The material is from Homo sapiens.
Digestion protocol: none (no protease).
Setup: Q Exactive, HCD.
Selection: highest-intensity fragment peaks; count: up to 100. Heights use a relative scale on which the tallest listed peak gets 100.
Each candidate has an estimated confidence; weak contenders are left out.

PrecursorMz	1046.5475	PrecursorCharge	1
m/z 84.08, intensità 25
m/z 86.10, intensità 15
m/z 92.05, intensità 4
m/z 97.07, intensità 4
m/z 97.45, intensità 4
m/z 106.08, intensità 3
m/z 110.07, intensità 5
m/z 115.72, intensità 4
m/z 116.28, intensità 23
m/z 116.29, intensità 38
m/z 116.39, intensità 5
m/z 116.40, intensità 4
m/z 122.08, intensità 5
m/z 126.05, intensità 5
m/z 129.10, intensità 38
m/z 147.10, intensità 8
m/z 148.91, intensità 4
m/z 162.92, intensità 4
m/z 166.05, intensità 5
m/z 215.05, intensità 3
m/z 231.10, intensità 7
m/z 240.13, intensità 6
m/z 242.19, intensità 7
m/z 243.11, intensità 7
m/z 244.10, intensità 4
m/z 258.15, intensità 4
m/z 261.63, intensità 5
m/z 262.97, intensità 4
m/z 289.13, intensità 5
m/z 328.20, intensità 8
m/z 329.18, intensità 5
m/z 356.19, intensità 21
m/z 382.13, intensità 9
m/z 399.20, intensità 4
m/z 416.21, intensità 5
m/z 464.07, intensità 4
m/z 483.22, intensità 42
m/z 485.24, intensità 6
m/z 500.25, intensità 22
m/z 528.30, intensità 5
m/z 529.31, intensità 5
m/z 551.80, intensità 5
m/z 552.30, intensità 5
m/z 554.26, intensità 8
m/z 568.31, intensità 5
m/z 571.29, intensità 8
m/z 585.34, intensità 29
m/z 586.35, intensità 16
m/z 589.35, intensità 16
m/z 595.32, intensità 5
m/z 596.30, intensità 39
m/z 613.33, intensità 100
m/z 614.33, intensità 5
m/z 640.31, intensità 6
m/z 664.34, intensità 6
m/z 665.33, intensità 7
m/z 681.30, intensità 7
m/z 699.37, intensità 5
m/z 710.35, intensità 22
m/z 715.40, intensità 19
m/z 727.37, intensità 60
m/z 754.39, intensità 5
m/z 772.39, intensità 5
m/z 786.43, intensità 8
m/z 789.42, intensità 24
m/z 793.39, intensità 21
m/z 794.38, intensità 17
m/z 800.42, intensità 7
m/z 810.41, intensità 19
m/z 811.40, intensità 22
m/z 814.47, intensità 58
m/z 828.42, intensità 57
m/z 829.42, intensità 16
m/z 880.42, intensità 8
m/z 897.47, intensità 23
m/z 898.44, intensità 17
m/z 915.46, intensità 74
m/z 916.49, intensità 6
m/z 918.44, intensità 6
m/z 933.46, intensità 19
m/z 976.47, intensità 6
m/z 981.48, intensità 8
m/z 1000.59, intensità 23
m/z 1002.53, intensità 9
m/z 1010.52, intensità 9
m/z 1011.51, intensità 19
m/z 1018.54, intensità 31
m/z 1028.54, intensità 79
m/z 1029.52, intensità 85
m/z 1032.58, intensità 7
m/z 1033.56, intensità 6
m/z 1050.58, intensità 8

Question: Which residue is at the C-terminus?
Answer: Leucine or isoleucine, L/I.

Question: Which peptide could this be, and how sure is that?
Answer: KEAGNINTSL - high, 99%

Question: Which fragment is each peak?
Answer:
613.33 → b6
1029.52 → prec-NH3
1028.54 → prec-H2O
915.46 → b9
727.37 → b7
828.42 → b8
483.22 → b5-NH3
596.30 → b6-NH3
585.34 → a6
84.08 → immonium K-NH3
789.42 → y8
710.35 → b7-NH3
811.40 → b8-NH3
500.25 → b5
356.19 → AGNI internal
810.41 → b8-H2O
898.44 → b9-NH3
86.10 → immonium L/I
243.11 → AGN internal
918.44 → y9
595.32 → b6-H2O
416.21 → y4-H2O
329.18 → b3
772.39 → y8-NH3
258.15 → b2
399.20 → GNIN internal

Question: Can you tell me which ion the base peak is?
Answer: The signal at m/z 613.33 corresponds to b6, namely the first 6 residues (KEAGNI), charge 1+.